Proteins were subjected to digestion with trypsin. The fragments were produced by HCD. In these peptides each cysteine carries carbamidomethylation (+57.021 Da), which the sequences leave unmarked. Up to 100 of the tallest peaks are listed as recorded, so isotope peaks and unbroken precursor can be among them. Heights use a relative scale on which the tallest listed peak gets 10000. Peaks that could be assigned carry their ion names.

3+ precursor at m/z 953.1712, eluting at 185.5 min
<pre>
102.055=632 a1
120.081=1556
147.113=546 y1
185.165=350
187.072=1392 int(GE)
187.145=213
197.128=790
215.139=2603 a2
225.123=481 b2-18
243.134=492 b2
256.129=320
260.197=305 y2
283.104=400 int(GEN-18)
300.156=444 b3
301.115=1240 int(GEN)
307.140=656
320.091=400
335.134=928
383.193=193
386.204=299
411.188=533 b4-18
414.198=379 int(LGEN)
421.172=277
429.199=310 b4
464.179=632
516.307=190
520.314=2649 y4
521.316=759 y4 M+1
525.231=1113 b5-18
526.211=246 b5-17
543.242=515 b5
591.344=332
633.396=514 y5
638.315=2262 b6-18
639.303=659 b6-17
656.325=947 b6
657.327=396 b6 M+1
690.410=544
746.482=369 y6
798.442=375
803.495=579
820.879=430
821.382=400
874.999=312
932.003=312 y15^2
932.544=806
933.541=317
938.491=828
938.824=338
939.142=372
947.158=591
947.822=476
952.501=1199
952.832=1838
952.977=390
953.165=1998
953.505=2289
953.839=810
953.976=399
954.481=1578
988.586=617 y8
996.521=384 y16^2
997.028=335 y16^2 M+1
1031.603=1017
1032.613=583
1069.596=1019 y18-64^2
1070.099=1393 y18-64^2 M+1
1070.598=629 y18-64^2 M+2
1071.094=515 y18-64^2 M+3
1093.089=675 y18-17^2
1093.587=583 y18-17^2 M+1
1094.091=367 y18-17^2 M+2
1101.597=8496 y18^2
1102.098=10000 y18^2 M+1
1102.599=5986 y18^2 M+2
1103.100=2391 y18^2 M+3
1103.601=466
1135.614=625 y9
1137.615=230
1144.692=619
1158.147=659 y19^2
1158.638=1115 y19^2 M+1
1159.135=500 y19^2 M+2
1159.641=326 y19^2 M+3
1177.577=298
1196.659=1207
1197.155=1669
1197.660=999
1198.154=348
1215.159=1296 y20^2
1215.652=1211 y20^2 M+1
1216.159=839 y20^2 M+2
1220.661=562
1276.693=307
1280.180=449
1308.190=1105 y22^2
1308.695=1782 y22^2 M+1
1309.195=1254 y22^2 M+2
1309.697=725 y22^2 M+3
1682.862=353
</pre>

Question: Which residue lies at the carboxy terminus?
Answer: Lysine (K).

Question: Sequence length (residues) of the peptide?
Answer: 24 amino acid residues.

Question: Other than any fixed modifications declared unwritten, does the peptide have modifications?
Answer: Yes, record oxidation on M16.

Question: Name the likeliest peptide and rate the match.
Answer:
* ELGENLPIEDRETIIM[+15.9949]NQILPYIK [99%]

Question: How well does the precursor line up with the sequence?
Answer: The theoretical value, m/z 953.1720, yields a relative error of -0.9 ppm.